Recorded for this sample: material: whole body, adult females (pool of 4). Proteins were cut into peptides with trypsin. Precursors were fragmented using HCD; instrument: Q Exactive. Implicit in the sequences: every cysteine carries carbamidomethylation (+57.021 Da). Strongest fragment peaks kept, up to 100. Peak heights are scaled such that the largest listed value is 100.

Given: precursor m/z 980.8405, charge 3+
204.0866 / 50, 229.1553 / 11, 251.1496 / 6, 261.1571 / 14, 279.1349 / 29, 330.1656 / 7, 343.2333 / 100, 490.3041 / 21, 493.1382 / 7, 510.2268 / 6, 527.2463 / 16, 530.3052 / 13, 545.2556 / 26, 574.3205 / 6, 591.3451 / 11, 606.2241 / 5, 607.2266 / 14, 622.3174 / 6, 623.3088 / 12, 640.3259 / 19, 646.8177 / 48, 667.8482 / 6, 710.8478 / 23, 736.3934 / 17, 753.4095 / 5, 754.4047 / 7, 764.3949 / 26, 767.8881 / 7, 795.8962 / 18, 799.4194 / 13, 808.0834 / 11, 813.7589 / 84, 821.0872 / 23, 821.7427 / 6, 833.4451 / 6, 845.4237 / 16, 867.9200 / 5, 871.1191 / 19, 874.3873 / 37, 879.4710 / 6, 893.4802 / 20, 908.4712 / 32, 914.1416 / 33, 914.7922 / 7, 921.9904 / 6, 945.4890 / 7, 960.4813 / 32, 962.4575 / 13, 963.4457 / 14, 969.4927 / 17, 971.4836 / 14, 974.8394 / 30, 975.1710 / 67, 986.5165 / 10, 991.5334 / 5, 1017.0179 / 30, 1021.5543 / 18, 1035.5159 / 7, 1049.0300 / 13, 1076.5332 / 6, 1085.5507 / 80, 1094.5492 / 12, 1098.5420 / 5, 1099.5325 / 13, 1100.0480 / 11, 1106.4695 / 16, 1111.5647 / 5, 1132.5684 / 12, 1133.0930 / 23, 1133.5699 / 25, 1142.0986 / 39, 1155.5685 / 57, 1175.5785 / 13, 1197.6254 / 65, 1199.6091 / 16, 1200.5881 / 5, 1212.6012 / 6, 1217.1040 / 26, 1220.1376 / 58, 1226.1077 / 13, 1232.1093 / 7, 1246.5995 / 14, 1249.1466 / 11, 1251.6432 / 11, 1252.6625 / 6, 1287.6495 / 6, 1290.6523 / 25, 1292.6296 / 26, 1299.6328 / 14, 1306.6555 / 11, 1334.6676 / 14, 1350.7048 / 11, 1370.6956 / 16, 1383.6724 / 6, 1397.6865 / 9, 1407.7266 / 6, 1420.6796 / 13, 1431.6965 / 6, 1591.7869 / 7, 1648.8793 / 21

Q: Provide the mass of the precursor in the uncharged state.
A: 2939.500 Da, the result of (m/z minus 1.00728) times 3.

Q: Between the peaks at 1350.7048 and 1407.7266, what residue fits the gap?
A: The peaks are 57.0218 apart, matching glycine (G) with residue mass 57.0215.

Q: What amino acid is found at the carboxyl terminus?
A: Lysine (K)

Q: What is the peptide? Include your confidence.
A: SIENTLLHLTEVGLGAHGENTYTFPVK
Conf.: 99%

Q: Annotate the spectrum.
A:
343.2333 → y3
490.3041 → y4
591.3451 → y5
754.4047 → y6
969.4927 → y8
1098.5420 → y9
1155.5685 → y10
1292.6296 → y11
646.8177 → y11 2+
1420.6796 → y13
710.8478 → y13 2+
795.8962 → y15 2+
845.4237 → y16 2+
960.4813 → y18 2+
1017.0179 → y19 2+
1085.5507 → y20 2+
1142.0986 → y21 2+
1249.1466 → y23 2+
871.1191 → y24 3+
1370.6956 → y25 2+
330.1656 → b3
545.2556 → b5
908.4712 → b8
1021.5543 → b9
1251.6432 → b11
1350.7048 → b12
1407.7266 → b13
1648.8793 → b16
893.4802 → b17 2+
921.9904 → b18 2+
986.5165 → b19 2+
1175.5785 → b22 2+
1226.1077 → b23 2+
1299.6328 → b24 2+
1397.6865 → b26 2+
229.1553 → y2-NH3
574.3205 → y5-NH3
736.3934 → y6-H2O
1076.5332 → y20-H2O 2+
1133.0930 → y21-H2O 2+
1133.5699 → y21-NH3 2+
527.2463 → b5-H2O
640.3259 → b6-H2O
753.4095 → b7-H2O
1217.1040 → b23-H2O 2+
1290.6523 → b24-H2O 2+
974.8394 → parent-H2O 3+
975.1710 → parent-NH3 3+
251.1496 → int. LH